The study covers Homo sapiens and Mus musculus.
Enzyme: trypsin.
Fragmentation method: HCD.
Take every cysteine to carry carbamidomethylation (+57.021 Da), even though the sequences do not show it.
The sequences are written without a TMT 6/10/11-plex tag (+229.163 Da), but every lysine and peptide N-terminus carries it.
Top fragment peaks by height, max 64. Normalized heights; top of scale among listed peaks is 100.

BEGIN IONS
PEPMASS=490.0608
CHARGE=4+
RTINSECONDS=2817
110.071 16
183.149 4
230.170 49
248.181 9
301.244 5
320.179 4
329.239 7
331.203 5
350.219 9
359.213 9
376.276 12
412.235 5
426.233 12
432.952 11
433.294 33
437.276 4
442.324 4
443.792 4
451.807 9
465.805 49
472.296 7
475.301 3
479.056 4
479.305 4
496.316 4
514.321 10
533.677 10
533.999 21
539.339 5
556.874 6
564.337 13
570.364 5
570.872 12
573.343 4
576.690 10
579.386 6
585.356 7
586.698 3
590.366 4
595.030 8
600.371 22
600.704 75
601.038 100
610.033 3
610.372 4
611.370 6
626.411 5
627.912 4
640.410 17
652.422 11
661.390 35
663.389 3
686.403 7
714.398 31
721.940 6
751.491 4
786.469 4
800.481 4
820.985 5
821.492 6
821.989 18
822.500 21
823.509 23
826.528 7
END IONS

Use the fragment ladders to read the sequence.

The precursor, m/z 490.0608 with charge state 4+, has neutral mass 1956.214 Da.

y ladder as read from the C-terminus, with water plus a proton (19.018) as the base:
y1 376.276: +357.258 = K(+229.16)
y2 433.294: +57.018 = G
y3 564.337: +131.043 = M
y4 661.390: +97.053 = P
Taking the last y ion from MH+ leaves 1295.83 = a stretch of undetermined residues

b ladder as read from the N-terminus, with a proton (1.007) as the base:
b1 359.213: +358.206 = E with the terminal +229.16
b2 472.296: +113.083 = L/I
b3 573.343: +101.047 = T

Between the cleavages of b 573.343 and y 661.390, by the precursor mass: 723.50 = a stretch of undetermined residues

Combined: ELT[723.50 Da]PMGK. These steps give only the mass of each gap. Leu and Ile weigh the same, so both are written L.

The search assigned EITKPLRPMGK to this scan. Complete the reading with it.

723.50 = K[+229.1629]PLR (calculated 723.496)
The peptide's calculated mass is 1956.216 Da.

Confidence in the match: 99%
Assigned peaks: b4^2 (465.805) | tag ion (230.170) | y4 (661.390) | y2 (433.294) | b7-NH3^2 (640.410) | y3 (564.337) | y1 (376.276) | b6^2 (570.872) | b7^3 (432.952) | y10^3 (533.677) | b1 (359.213) | b2 (472.296) | b3 (573.343)